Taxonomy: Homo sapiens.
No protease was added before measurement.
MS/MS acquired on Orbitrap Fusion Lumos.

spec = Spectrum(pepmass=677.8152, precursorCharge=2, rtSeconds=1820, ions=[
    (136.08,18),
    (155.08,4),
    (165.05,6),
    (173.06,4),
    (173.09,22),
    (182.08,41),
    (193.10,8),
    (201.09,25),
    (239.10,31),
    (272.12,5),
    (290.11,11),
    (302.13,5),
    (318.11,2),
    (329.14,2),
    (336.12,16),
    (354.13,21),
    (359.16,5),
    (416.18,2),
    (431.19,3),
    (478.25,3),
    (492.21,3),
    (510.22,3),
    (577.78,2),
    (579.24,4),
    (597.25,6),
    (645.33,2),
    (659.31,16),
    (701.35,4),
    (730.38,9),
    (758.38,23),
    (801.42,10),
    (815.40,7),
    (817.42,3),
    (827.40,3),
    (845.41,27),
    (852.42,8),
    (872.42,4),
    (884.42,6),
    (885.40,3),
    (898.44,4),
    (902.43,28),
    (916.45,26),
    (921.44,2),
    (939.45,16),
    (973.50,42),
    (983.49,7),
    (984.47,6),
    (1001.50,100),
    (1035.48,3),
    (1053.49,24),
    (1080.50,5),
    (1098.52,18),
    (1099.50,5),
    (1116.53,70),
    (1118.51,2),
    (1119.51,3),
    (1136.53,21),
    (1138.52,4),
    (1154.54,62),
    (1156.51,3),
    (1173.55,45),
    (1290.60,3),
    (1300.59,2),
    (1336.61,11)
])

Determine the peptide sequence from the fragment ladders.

For precursor m/z 677.8152 and charge 2+: neutral mass 1353.616 Da.

The y ions, taken from the C-terminus, build up from water plus a proton (19.018):
y1 182.08: +163.06 = Y
y2 239.10: +57.02 = G
y3 354.13: +115.03 = D
y? 510.22: +156.09 = a gap that fits R, or G + V (order open)
y? 597.25: +87.03 = S
y? 852.42: +255.17 = a gap that fits R + V (order open)
y? 939.45: +87.03 = S
y? 1053.49: +114.04 = N
y? 1154.54: +101.05 = T
MH+ - last y ion: 200.08 = a gap that fits A + E (order open)

The b-ion series, read from the N-terminus, with a start of 1.007 (one proton):
b2 201.09: +200.08 = a gap that fits A + E (order open)
b3 302.13: +101.04 = T
b4 416.18: +114.05 = N
b6 659.31: +243.13 = a gap that fits D + K, or R + S (order open)
b7 758.38: +99.07 = V
b8 845.41: +87.03 = S
b9 902.43: +57.02 = G
b10 1001.50: +99.07 = V
b11 1116.53: +115.03 = D
b12 1173.55: +57.02 = G
Remaining mass between the last b ion and MH+ - H2O: 163.06 = Y

The complement of y 852.42 lies 156.10 from b 659.31: R

Result: <200.08>TNSRVSGVDGY, incomplete where a mass is shown.

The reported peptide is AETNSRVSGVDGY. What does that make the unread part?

200.08 Da is AE, whose residues add up to 200.080.
The whole peptide comes to 1353.616 Da, against 1353.616 measured.

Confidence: 99%
Peak identities: 136.08 imm. Y | 173.06 internal DG | 173.09 a2 | 182.08 y1 | 201.09 b2 | 239.10 y2 | 272.12 internal GVD | 302.13 b3 | 329.14 internal GVDG | 336.12 y3-18 | 354.13 y3 | 359.16 internal SGVD | 416.18 b4 | 492.21 y5-18 | 510.22 y5 | 577.78 y11^2 | 579.24 y6-18 | 597.25 y6 | 659.31 b6 | 730.38 a7 | 758.38 b7 | 817.42 a8 | 827.40 b8-18 | 845.41 b8 | 852.42 y8 | 884.42 b9-18 | 885.40 b9-17 | 902.43 b9 | 921.44 y9-18 | 939.45 y9 | 973.50 a10 | 983.49 b10-18 | 984.47 b10-17 | 1001.50 b10 | 1035.48 y10-18 | 1053.49 y10 | 1098.52 b11-18 | 1099.50 b11-17 | 1116.53 b11 | 1136.53 y11-18 | 1154.54 y11 | 1156.51 b12-17 | 1173.55 b12